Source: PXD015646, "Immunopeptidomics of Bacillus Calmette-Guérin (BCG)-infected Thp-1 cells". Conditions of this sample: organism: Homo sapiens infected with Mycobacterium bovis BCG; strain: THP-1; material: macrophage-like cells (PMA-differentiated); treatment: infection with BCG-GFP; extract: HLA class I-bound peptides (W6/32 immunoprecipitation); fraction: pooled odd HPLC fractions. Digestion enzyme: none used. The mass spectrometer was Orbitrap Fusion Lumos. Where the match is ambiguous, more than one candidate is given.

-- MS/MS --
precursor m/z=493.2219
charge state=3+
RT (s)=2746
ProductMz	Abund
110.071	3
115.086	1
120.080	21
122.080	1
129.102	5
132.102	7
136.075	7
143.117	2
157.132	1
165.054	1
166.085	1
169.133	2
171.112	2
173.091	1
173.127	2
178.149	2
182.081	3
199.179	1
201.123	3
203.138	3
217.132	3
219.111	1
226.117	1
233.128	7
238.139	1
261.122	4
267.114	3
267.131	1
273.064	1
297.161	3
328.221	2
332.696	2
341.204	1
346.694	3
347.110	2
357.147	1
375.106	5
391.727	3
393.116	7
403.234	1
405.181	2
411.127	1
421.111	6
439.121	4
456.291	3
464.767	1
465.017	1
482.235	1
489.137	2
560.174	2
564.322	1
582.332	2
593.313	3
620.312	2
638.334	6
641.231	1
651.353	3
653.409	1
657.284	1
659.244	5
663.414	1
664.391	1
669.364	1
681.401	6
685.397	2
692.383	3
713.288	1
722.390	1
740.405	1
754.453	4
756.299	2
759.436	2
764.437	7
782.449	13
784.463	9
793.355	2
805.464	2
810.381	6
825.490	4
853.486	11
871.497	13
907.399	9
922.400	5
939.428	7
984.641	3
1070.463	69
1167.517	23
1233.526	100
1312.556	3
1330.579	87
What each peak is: y1 +Y 182.081 | y4 +GSR 482.235 | y5 +R 638.334 | y7 +GD 810.381 | y8 +E 939.428 | y9 +M 1070.463 | y10 +Y 1233.526 | y11 +P 1330.579 | y7-NH3 793.355 | y8-NH3 922.400 | y11-NH3++ 657.284 | a2 217.132 | internal PY-CO 233.128 | internal PY 261.122 | imm F 120.080 | imm Y 136.075
Ranked matches:
1. FPYMEGDRGSRY (confident)
Modifications: none | Elemental formula: C65H92N18O20S | Calculated monoisotopic mass: 1476.6456 Da | Bonds covered: 8 of 11 | Source protein: Histone-lysine N-methyltransferase NSD2 (NSD2, O96028) | Protein positions: 937-948 | Precursor neutral mass: 1476.644 Da | Residues the ladder does not order: G6-D7, G9-R11
Likely interfering peptide: LSVRPQTAL (2+), giving y1 132.102 | b2 201.123 | y2 203.138 | b4 456.291 | b6 681.401 | y6 685.397 | b7 782.449 | y7 784.463 | b8 853.486 | y8 871.497